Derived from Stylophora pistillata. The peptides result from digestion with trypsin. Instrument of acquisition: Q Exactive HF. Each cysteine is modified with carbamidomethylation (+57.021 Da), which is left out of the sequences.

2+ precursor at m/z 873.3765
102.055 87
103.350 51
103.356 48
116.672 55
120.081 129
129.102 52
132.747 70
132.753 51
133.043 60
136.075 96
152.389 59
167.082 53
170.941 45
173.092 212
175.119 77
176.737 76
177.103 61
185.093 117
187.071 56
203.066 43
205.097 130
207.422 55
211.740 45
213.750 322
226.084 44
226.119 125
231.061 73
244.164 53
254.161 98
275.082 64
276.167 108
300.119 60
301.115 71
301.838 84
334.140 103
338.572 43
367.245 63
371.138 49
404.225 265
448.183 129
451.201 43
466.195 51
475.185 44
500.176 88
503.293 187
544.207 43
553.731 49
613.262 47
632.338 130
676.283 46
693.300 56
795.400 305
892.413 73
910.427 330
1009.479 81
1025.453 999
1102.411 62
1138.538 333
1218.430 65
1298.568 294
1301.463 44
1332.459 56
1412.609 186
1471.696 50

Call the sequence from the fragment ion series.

Precursor m/z 873.3765 at 2+ works out to 1744.738 Da neutral mass.

Reading from the C-terminal end, the y series starts at water plus a proton (19.018):
y1 175.119: +156.101 = R
y2 276.167: +101.048 = T
y3 404.225: +128.058 = Q
y4 503.293: +99.068 = V
y5 632.338: +129.045 = E
y6 795.400: +163.062 = Y
y7 910.427: +115.027 = D
y8 1025.453: +115.026 = perhaps D
y9 1138.538: +113.085 = L/I
y10 1298.568: +160.030 = C(+57.02)
y11 1412.609: +114.041 = N
Taking the last y ion from MH+ leaves 333.14 = tentatively F + W, order unknown

b series, read from the N-terminus, starting from a proton (1.007):
b2 205.097: +204.090 = tentatively F + G, order unknown
b3 334.140: +129.043 = E
b4 448.183: +114.043 = N

Putting the steps together: <gap 204.090>ENCL<gap 115.026>DYEVQTR. This is not a full sequence. Leu and Ile weigh the same, so both are written L.

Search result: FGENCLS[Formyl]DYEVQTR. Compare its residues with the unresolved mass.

Gap 204.090 -> FG (204.090)
Gap 115.026 -> S[Formyl] (115.027)
The whole peptide comes to 1744.736 Da, against 1744.738 measured.

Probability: 0.90
Peak annotations: 102.055 (imm(E)); 120.081 (imm(F)); 133.043 (imm(C(cam))); 136.075 (imm(Y)); 175.119 (y1); 177.103 (a2); 187.071 (int. GE); 203.066 (int. S[Formyl]D-CO); 205.097 (b2); 231.061 (int. S[Formyl]D); 275.082 (int. NC); 276.167 (y2); 301.115 (int. GEN); 334.140 (b3); 404.225 (y3); 448.183 (b4); 503.293 (y4); 632.338 (y5); 795.400 (y6); 892.413 (y7-H2O); 910.427 (y7); 1025.453 (y8); 1138.538 (y9); 1298.568 (y10); 1412.609 (y11)